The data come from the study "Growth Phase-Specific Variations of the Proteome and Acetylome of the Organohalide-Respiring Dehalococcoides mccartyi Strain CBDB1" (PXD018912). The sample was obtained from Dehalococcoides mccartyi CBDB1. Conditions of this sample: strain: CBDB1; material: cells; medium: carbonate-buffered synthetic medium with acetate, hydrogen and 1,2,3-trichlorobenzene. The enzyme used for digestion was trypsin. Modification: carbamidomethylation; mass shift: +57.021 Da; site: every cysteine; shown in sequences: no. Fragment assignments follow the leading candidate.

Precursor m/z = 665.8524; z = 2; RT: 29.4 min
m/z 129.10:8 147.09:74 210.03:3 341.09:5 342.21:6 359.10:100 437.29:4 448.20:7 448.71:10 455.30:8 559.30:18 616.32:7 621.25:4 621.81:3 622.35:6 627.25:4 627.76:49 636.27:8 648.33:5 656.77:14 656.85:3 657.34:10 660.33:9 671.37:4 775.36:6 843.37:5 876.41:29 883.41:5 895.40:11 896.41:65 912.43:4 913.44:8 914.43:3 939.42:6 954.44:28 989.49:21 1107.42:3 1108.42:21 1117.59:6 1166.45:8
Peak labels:
y(5) 660.33
y(6) +D 775.36
y(7) +T 876.41
y(8) +L 989.49
y(9) +K 1117.59
y(9)²⁺ 559.30
y(10)²⁺ +N 616.32
b(3) +VNK 342.21
b(4) +L 455.30
b(6) +TD 671.37
b(4)-H2O 437.29
b(8)-NH3 912.43
precursor-H2O²⁺ 656.85
precursor-NH3²⁺ 657.34
First choice: VNKLTDEEINR - confident
Modified residues: none; Formula: C55H95N17O21; Theoretical neutral mass: 1329.6888 Da; Explained intensity: 23%; Bond coverage: 6 of 10; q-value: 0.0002; Organism: Dehalococcoides mccartyi; Measured neutral mass: 1329.690 Da